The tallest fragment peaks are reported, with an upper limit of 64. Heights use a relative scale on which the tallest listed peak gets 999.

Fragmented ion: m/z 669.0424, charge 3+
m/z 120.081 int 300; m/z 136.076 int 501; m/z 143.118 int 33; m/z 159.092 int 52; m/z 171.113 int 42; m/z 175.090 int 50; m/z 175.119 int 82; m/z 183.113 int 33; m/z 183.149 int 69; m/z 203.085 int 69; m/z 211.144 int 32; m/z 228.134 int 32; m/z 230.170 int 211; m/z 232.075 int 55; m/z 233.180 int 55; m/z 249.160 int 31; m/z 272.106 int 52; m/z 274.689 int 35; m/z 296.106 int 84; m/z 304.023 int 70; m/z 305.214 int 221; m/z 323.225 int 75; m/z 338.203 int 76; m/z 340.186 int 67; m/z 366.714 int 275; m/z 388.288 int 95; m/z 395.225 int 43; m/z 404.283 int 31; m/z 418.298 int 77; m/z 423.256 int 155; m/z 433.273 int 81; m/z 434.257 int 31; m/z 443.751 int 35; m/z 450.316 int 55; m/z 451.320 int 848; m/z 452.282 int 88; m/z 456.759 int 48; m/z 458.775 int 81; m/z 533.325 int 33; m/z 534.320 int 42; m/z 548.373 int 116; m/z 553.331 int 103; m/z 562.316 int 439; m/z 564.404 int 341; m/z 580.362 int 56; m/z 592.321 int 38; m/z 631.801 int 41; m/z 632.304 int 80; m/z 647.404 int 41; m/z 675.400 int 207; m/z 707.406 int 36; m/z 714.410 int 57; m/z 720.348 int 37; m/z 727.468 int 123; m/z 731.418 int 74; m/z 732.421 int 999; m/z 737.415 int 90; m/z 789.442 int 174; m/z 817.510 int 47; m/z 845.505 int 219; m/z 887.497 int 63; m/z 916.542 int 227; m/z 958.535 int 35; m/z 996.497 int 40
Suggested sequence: [TMTpro]-GAEIGLAMAC[Carbamidomethyl]YLK[TMTpro]
Assignment confidence: 0.99
Modifications: a TMTpro tag on the N-terminus, carbamidomethylation on C10 and a TMTpro tag on K13 | Elemental formula: C77[13C]14H151N17[15N]4O24S2 | Monoisotopic mass: 2004.1033 Da | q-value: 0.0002 | Observed mass: 2004.105 Da | Order taken from the database: G1-A2
Assignments:
* 136.076 = imm. Y
* 143.118 = internal-IG-28
* 171.113 = internal-IG
* 175.090 = internal-AM-28
* 203.085 = internal-AM
* 232.075 = internal-AC[Carbamidomethyl]
* 305.214 = cleaved tag
* 433.273 = b2
* 451.320 = y1
* 534.320 = a3
* 562.316 = b3
* 564.404 = y2
* 647.404 = a4
* 675.400 = b4
* 714.410 = b5-18
* 727.468 = y3
* 732.421 = b5
* 817.510 = a6
* 845.505 = b6
* 887.497 = y4
* 916.542 = b7
* 958.535 = y5

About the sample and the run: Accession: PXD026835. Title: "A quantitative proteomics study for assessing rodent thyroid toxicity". Sampled organism(s): Rattus norvegicus. Peptides were generated by digestion with trypsin. Recorded with HCD fragmentation (instrument: Q Exactive HF).